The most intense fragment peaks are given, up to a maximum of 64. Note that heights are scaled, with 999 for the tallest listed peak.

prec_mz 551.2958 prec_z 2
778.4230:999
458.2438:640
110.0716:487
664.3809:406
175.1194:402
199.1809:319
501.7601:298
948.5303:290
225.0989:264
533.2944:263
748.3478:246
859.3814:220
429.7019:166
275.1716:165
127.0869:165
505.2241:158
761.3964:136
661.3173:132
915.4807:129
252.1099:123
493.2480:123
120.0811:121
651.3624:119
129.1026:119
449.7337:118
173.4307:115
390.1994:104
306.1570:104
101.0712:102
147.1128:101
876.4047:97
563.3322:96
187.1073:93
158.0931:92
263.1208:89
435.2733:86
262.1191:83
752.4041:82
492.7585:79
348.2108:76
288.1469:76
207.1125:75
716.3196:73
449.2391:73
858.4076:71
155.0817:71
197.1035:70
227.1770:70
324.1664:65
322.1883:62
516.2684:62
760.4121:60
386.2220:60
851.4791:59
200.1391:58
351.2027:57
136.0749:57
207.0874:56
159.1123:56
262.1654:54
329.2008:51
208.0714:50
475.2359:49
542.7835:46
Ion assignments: 175.1194 -> y1, 322.1883 -> y2, 435.2733 -> y3, 563.3322 -> y4, 664.3809 -> y5, 778.4230 -> y6, 915.4807 -> y7, 458.2438 -> y7(2+), 501.7601 -> y8(2+), 187.1073 -> b2, 324.1664 -> b3, 158.0931 -> y1-NH3, 760.4121 -> y6-H2O, 761.3964 -> y6-NH3, 449.2391 -> y7-H2O(2+), 449.7337 -> y7-NH3(2+), 492.7585 -> y8-H2O(2+), 493.2480 -> y8-NH3(2+), 306.1570 -> b3-H2O, 159.1123 -> a2, 542.7835 -> precursor-NH3(2+), 197.1035 -> SH-CO internal, 207.0874 -> SH-H2O internal, 225.0989 -> SH internal, 252.1099 -> HN internal, 101.0712 -> Imm-Q, 110.0716 -> Imm-H, 120.0811 -> Imm-F
ID: VSHNTQLFR
Reliability: 99%
Molecular formula: C48H76N16O14; Calculated mass: 1100.5727 Da; Mass error: +4.0 ppm; Explained intensity: 57%; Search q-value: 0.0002; Taxon: Arabidopsis thaliana
Another precursor seems to contribute: LIQSGVDDGAK, 2+, precursor 551.79. Ions: 147.1128 -> y1, 227.1770 -> b2, 275.1716 -> y3, 390.1994 -> y4, 505.2241 -> y5, 661.3173 -> y7, 748.3478 -> y8, 876.4047 -> y9

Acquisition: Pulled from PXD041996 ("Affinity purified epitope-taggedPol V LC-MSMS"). Organism: Arabidopsis thaliana. Experimental condition: strain: T87 cell line; material: cultured cells; genotype: stably expressing 3xFLAG-10xHis-NRPE1 and GFP; extract: anti-FLAG affinity purified Pol V complex; medium: JPL3 medium. Digestion was done with trypsin. Mass spectrometer Q Exactive, fragmentation HCD.